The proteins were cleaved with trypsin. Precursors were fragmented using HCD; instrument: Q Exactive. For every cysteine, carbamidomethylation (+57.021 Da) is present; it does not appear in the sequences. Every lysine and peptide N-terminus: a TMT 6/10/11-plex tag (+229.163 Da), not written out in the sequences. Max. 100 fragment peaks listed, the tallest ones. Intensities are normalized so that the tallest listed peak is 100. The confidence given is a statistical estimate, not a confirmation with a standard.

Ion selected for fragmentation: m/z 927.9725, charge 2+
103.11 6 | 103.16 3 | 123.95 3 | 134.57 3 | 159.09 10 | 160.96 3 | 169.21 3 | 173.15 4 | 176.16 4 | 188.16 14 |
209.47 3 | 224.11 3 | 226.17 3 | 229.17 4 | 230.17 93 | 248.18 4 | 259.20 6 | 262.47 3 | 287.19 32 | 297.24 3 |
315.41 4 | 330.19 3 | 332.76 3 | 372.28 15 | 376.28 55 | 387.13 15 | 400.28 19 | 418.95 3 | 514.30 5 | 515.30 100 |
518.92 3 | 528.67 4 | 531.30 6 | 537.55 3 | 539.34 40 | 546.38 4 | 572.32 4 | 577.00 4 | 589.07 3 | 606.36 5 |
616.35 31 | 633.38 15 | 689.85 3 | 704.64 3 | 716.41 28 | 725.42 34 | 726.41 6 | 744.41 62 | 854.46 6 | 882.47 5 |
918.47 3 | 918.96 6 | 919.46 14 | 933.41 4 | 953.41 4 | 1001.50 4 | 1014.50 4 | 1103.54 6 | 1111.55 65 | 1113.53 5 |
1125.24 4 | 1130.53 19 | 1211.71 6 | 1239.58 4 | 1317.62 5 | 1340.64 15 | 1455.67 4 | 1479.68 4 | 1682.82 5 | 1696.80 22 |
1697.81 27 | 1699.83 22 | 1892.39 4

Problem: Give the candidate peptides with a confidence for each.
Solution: GLDTQPCEWYK
Estimated confidence: very high

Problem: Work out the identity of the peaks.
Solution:
mz,ion
515.30,b3
230.17,whole tag
1111.55,y6
744.41,b5
376.28,y1
539.34,y2
725.42,y3
287.19,b1
616.35,b4
716.41,a5
400.28,b2
1130.53,b8
372.28,a2
1340.64,y8
387.13,PCE internal
919.46,precursor-17(2+)
159.09,imm(W)
259.20,a1
918.96,precursor-18(2+)
854.46,y4
1014.50,y5
1001.50,b7
1455.67,y9
1479.68,b10

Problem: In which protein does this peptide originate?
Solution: Cytochrome c oxidase subunit (LOC100692674, I3KVG2), residues 48 to 58.

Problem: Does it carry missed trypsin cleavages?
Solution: No missed sites.